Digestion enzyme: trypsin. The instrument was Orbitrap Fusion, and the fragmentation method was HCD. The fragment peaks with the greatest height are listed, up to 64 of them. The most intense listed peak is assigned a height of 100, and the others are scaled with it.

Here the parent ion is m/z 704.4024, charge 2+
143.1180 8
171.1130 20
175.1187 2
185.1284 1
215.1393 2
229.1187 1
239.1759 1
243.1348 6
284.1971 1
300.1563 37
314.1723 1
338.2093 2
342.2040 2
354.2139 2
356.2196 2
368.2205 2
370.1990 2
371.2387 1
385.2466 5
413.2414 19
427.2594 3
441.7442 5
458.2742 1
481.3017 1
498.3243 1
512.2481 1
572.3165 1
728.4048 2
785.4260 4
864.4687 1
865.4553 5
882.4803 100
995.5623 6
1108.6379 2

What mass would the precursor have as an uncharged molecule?
Computed: 1406.790 Da. Method: (m/z − 1.00728) × 2.

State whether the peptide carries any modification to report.
No, nothing to report.

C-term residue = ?
R = arginine.

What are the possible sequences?
#1 AVELIPGGVNSPVR (confidence 0.99)

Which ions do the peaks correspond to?
175.1187 y1, 371.2387 y3, 458.2742 y4, 572.3165 y5, 728.4048 y7, 785.4260 y8, 882.4803 y9, 441.7442 y9 2+, 995.5623 y10, 1108.6379 y11, 171.1130 b2, 300.1563 b3, 413.2414 b4, 354.2139 y3-NH3, 864.4687 y9-H2O, 865.4553 y9-NH3, 143.1180 a2, 385.2466 a4, 215.1393 internal-EL-CO, 229.1187 internal-VE, 243.1348 internal-EL, 338.2093 internal-ELI-H2O, 342.2040 internal-VEL, 356.2196 internal-ELI, 512.2481 internal-PGGVNS